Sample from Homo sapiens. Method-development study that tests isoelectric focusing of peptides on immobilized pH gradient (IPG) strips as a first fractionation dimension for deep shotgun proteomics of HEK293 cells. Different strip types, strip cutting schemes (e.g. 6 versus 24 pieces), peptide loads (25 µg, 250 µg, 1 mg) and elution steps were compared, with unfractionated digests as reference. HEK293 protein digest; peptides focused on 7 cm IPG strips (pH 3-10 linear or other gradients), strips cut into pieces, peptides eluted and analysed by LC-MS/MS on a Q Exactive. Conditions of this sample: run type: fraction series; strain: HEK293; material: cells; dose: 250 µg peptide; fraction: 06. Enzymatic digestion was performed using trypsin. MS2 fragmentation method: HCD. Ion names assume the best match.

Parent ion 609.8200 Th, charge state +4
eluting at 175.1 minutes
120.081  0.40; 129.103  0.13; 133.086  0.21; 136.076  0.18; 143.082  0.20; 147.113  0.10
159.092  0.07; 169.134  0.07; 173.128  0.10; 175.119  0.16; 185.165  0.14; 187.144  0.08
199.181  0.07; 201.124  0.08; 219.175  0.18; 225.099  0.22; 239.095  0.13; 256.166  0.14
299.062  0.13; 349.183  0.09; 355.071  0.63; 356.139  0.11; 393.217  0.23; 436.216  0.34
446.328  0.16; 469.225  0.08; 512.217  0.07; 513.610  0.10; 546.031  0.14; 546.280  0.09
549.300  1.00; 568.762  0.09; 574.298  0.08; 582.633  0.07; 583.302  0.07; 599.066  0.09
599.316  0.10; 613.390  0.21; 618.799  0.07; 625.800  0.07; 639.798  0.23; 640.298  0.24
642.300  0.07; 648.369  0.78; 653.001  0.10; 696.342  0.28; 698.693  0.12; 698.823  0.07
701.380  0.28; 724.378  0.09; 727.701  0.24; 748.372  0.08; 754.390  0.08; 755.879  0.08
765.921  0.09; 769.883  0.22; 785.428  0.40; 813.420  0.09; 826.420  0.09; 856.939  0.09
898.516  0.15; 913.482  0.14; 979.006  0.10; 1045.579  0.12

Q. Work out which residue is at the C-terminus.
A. Arginine, written R.

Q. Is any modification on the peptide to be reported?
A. Yes, it carries carbamylation on the N-terminus.

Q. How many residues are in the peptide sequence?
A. 22 residues.

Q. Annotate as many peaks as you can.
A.
175.119 → y1
349.183 → y3
436.216 → y4
549.300 → y5
648.369 → y6
785.428 → y7
393.217 → y7^2
898.516 → y8
1045.579 → y9
701.380 → y13^2
513.610 → y14^3
813.420 → y15^2
856.939 → y16^2
913.482 → y17^2
979.006 → y18^2
653.001 → y18^3
698.693 → y19^3
727.701 → y20^3
546.031 → y20^4
574.298 → y21^4
143.082 → b1
256.166 → b2
724.378 → b6
639.798 → b12^2
696.342 → b13^2
769.883 → b14^2
826.420 → b15^2
173.128 → int(IS-CO)
201.124 → int(IS)
225.099 → int(SH)
356.139 → int(SHM)
469.225 → int(ISHM)
120.081 → immonium F
546.280 → y20^4 isotope
640.298 → b12^2 isotope

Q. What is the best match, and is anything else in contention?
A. [+43.0058]-VISHMLSSHGGEIFLHVLSSSR
P(correct): 90%
Lower-ranked matches: none